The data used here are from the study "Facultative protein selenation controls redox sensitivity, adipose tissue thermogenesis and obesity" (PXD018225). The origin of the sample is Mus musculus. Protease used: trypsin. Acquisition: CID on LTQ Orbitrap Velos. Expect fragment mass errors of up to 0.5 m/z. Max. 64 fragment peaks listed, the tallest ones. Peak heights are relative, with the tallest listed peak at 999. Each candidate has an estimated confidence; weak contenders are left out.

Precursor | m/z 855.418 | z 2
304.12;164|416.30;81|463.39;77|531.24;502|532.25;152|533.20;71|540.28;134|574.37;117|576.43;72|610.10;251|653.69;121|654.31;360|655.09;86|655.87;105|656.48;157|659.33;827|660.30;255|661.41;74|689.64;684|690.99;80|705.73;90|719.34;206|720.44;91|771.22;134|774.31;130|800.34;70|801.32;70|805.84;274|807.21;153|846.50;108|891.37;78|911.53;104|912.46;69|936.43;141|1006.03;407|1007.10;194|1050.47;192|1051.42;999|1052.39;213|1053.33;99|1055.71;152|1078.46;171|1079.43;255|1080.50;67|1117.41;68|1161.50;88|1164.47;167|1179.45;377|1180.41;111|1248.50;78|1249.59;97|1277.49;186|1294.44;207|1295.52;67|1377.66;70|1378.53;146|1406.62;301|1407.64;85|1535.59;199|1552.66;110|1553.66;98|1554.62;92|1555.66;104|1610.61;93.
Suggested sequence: (tmt)-WDEFEDLLEER (very strong)
Mods: a TMT 6/10/11-plex tag on the N-terminus
Cleavages seen: 9 of 10
Precursor neutral mass: 1708.821 Da
Fragment assignments:
- 304.12: y2
- 659.33: y5
- 774.31: y6
- 1050.47: y8
- 1179.45: y9
- 1294.44: y10
- 416.30: b1
- 531.24: b2
- 660.30: b3
- 807.21: b4
- 936.43: b5
- 1051.42: b6
- 1164.47: b7
- 1406.62: b9
- 1535.59: b10
- 1161.50: y9-H2O
- 1249.59: a8
- 1277.49: b8 or y10-NH3
- 846.50: parent-H2O++
- 532.25: b2 isotope
- 661.41: b3 isotope
- 1052.39: b6 isotope
- 1180.41: y9 isotope
- 1295.52: y10 isotope
- 1407.64: b9 isotope